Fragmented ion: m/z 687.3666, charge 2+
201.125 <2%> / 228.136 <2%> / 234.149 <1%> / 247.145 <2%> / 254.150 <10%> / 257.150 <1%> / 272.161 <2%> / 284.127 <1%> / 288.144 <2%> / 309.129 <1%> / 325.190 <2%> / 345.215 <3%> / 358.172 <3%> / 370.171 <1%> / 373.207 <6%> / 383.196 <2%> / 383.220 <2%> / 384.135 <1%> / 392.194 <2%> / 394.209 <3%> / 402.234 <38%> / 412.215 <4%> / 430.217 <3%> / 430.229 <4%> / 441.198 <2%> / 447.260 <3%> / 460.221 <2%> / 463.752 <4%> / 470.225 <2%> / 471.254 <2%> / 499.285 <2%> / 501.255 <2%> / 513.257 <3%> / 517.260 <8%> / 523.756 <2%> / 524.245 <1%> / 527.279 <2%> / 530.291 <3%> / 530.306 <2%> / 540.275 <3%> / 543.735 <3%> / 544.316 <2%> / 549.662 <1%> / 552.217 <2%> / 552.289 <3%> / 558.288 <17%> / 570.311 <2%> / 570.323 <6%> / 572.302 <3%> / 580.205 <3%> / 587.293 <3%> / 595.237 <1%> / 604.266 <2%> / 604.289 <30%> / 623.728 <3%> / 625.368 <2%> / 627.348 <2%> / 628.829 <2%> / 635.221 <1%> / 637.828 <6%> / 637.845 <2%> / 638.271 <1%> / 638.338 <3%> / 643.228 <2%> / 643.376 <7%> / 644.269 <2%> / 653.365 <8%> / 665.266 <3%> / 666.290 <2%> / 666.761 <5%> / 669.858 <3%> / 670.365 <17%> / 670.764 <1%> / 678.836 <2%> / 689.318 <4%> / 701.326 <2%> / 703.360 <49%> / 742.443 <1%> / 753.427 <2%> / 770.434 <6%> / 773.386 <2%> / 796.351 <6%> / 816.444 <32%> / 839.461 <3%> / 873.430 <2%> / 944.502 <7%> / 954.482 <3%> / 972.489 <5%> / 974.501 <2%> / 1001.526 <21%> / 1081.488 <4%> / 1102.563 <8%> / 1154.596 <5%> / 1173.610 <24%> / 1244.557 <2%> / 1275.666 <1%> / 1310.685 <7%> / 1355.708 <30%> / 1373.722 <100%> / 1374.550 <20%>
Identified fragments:
402.234 → y(4)
517.260 → y(5)
604.289 → y(6)
703.360 → y(7)
816.444 → y(8)
944.502 → y(9)
1001.526 → y(10)
1102.563 → y(11)
1173.610 → y(12)
637.828 → y(13)(2+)
201.125 → b(2)
272.161 → b(3)
373.207 → b(4)
430.229 → b(5)
558.288 → b(6)
770.434 → b(8)
972.489 → b(10)
463.752 → y(9)-18(2+)
628.829 → y(13)-18(2+)
254.150 → b(3)-18
412.215 → b(5)-18
540.275 → b(6)-18
653.365 → b(7)-18
839.461 → b(9)-18
954.482 → b(10)-18
345.215 → a(4)
530.291 → a(6)
742.443 → a(8)
1373.722 → precursor
358.172 → ATGQ internal
Sequence: VTATGQIVSDPASK, probability 0.99
Molecular formula: C58H100N16O22 | Theoretical neutral mass: 1372.7198 Da | Backbone bonds with an ion: 10 of 13 | Source protein: Outer membrane autotransporter barrel domain protein (Amuc_0687, B2UPY9) | Residues: 217-230 | Taxon: Akkermansia muciniphila | Residues whose order the peaks leave open: P11-K14

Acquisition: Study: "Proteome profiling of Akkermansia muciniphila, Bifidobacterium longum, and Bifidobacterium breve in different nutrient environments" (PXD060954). Species sampled: Akkermansia muciniphila ATCC BAA-835. Experimental condition: strain: ATCC BAA-835; treatment: monoculture; medium: BHI base medium; material: cell pellet; time: 24 h. Peptides were generated by digestion with trypsin. Mass spectrometer used: timsTOF Pro.